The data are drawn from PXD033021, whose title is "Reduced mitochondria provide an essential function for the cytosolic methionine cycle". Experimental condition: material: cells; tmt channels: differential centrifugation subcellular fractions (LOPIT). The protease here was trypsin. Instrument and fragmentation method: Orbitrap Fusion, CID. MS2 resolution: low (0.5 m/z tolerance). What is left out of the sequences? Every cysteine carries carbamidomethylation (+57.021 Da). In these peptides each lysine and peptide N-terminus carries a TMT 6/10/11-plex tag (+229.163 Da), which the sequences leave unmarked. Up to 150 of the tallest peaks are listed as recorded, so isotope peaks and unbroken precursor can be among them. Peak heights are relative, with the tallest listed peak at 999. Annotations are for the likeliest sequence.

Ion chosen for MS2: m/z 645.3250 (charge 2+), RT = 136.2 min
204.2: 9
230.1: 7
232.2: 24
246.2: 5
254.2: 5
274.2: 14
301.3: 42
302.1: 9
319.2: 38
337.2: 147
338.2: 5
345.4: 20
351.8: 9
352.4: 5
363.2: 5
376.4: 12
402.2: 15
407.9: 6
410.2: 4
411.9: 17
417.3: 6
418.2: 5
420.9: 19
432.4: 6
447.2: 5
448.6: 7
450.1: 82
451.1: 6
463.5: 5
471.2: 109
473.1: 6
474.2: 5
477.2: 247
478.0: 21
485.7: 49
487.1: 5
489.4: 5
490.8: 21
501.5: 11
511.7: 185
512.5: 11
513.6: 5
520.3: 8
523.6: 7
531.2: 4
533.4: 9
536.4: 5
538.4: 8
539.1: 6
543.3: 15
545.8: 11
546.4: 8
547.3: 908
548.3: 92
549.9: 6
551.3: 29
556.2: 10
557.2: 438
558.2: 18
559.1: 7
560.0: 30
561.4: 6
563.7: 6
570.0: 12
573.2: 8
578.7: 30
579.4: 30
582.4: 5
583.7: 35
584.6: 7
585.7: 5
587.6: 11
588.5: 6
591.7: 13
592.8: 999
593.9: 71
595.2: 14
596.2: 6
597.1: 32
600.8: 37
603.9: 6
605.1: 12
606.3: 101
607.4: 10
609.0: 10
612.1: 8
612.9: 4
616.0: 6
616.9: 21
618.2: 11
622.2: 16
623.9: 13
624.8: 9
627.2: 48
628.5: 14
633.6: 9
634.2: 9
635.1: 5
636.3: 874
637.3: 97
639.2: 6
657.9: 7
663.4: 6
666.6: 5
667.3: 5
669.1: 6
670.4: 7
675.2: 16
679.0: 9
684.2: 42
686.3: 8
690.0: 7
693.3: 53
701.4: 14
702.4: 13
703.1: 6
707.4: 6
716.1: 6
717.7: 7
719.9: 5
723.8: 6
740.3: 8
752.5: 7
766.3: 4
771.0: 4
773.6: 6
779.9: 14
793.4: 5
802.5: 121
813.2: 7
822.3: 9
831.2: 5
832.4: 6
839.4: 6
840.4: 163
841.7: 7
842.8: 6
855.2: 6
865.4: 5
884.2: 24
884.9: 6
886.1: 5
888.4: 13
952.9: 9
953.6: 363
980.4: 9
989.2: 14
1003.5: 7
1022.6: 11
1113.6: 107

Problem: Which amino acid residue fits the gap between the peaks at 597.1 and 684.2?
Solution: The residue mass of serine (S) is 87.0, which matches the gap of 87.1.

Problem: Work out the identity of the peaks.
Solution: 301.3 is b1, 319.2 is y3-H2O, 337.2 is y3, 450.1 is y4, 451.1 is y4 13C, 579.4 is y5-H2O, 597.1 is y5, 606.3 is b4, 607.4 is b4 13C, 636.3 is precursor-H2O++, 684.2 is y6, 693.3 is b5, 840.4 is b6, 953.6 is b7, 1113.6 is b8

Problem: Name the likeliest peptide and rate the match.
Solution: ATGFSFLCAS
Confidence in the match: 99%
Could also be: none close

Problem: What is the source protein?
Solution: pyruvate dehydrogenase (NADP(+)) (B0F472), residues 134 to 143 (other genes whose proteins hold it: 1).

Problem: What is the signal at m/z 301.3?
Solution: The ion b1 accounts for m/z 301.3: the first residue (A), charge 1+.